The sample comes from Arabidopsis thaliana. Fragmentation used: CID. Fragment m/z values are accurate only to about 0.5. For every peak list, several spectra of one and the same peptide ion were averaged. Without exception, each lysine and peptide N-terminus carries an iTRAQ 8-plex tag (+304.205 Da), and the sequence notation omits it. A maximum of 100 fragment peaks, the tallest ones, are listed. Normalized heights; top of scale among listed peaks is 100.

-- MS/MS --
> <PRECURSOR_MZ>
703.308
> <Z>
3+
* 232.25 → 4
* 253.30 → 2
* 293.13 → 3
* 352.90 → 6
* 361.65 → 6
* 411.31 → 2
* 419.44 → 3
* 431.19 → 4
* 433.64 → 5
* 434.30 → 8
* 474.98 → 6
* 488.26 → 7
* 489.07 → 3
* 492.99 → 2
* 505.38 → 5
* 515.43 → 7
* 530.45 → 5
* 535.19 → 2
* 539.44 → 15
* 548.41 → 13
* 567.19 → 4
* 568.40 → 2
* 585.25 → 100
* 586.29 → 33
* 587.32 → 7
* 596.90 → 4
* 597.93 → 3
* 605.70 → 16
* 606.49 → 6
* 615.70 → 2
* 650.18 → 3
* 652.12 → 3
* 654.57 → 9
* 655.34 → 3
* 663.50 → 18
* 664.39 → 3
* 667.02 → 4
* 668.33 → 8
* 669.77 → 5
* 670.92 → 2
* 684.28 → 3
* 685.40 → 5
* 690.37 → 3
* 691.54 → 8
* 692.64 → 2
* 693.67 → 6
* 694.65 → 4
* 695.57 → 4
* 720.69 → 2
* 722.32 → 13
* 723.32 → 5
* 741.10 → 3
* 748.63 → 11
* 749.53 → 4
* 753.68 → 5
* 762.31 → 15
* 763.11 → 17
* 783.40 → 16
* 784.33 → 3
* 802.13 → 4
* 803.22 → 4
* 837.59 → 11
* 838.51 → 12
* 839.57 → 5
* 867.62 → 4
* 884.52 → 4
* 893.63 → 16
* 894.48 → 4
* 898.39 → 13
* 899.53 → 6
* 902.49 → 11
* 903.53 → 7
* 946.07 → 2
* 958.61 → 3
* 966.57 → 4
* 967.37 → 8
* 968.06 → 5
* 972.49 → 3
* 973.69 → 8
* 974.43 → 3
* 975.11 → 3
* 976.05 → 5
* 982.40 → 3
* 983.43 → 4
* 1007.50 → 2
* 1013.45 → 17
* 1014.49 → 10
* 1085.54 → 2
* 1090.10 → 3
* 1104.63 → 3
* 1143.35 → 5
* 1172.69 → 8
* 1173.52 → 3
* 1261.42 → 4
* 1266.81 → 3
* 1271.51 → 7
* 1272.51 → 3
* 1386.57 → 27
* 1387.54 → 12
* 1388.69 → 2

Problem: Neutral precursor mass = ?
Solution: 2106.902 Da, where the mass equals 3 times (m/z − 1.00728).

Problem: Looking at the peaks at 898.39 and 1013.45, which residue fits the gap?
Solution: The residue matching the gap of 115.06 is aspartate (D), residue mass 115.03.

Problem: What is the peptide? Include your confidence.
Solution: EAYDDDEEDHPGGAQR
Assignment confidence: 0.99
Runners-up: none

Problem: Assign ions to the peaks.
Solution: 431.19 = y4+, 434.30 = b1+, 488.26 = y5+, 489.07 = y5+ isotope, 505.38 = b2+, 539.44 = y10-H2O++, 548.41 = y10++, 585.25 = y6+, 586.29 = y6+ isotope, 605.70 = y11++, 663.50 = y12++, 668.33 = b3+, 722.32 = y7+, 723.32 = y7+ isotope, 762.31 = b10++, 783.40 = b4+, 784.33 = b4+ isotope, 837.59 = y8+ or y15++, 898.39 = b5+, 899.53 = b5+ isotope, 966.57 = y9+, 1013.45 = b6+, 1014.49 = b6+ isotope, 1271.51 = b8+, 1272.51 = b8+ isotope, 1386.57 = b9+, 1387.54 = b9+ isotope

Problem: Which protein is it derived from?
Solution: Chaperone protein dnaJ 2 (ATJ2, P42825), residues 398 to 413.

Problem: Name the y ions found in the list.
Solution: y4, y5, y6, y7, y9, y10, y11 and y12.

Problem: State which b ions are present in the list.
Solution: b1, b2, b3, b4, b5, b6, b8, b9 and b10.

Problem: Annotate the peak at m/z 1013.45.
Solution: The ion b6+ accounts for m/z 1013.45: the first 6 residues (EAYDDD), charge 1+.